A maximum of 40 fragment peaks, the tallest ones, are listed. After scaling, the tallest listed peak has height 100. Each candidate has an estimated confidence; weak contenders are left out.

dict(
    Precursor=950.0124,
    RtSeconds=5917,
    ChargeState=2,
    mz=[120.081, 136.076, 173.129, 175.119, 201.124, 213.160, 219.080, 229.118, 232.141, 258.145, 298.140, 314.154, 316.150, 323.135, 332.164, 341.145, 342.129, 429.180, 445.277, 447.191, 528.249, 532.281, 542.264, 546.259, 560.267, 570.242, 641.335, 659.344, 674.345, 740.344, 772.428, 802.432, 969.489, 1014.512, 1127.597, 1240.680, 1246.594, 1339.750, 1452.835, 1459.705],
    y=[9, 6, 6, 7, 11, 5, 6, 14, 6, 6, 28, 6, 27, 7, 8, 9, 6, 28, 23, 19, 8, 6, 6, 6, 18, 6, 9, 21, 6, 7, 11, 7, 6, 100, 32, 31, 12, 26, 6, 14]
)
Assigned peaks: y4+ = 445.28, y7+ = 802.43, y9+ = 1014.51, y10+ = 1127.60, y11+ = 1240.68, y12+ = 1339.75, y13+ = 1452.84, b2+ = 229.12, b3+ = 316.15, b4+ = 447.19, b6+ = 659.34, b7+ = 772.43, y2-NH3+ = 258.15, b3-H2O+ = 298.14, b4-H2O+ = 429.18, b5-H2O+ = 542.26, b6-H2O+ = 641.34, a2+ = 201.12, int IV = 213.16, int SM = 219.08, int LSM-H2O = 314.15, int LSM = 332.16, int PN[Deamidated]E = 342.13, int PN[Deamidated]EID = 570.24
Peptide call: DLSMIVLLPN[Deamidated]EIDGLQK
Match confidence: 99%
Molecular formula: C84H143N19O28S | Monoisotopic mass: 1898.0071 Da | Precursor error: +1.7 ppm | Share of listed intensity explained: 77% | Backbone bonds with an ion: 9 of 16

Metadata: The sample material stems from Homo sapiens. Experimental condition: material: saliva; clinical group: healthy; fraction: 6. The enzyme used for digestion was trypsin. Method used for fragmentation: HCD.